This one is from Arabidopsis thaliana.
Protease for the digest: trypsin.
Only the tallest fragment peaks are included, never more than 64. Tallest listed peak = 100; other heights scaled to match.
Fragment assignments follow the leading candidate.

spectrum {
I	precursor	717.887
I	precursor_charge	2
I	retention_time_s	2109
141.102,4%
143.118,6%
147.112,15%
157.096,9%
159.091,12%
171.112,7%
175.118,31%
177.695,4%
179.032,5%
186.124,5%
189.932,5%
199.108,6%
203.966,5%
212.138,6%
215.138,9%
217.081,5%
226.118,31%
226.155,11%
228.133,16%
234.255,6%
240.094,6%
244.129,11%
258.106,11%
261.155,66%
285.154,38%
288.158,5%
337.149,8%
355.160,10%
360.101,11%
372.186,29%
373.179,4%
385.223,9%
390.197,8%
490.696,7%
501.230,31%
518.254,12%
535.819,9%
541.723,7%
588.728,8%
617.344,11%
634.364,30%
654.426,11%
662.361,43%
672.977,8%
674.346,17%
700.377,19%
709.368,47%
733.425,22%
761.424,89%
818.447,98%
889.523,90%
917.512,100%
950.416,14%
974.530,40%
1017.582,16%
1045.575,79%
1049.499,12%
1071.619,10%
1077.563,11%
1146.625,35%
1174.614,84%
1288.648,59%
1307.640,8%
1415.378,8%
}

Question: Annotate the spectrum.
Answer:
* 147.112 = y1
* 157.096 = internal VG
* 215.138 = internal TI
* 228.133 = internal VQ
* 244.129 = y2-NH3
* 258.106 = internal QE
* 261.155 = y2
* 285.154 = internal GVQ
* 372.186 = y3-H2O
* 390.197 = y3
* 501.230 = y4-NH3
* 518.254 = y4
* 634.364 = a6
* 662.361 = b6
* 674.346 = y6
* 709.368 = parent-NH3++
* 761.424 = b7
* 818.447 = b8
* 889.523 = a9
* 917.512 = b9
* 1017.582 = a10
* 1045.575 = b10
* 1146.625 = a11
* 1174.614 = b11
* 1288.648 = b12

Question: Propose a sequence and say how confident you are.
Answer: RFSGTIVGVQENK (prob. 0.99)

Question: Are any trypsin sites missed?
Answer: The peptide has 1, after R1.

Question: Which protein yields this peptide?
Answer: Auxin response factor 1 (ARF1, Q8L7G0), residues 307 to 319; it is shared, with other genes numbering 2.

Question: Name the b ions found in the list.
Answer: b6, b7, b8, b9, b10, b11 and b12.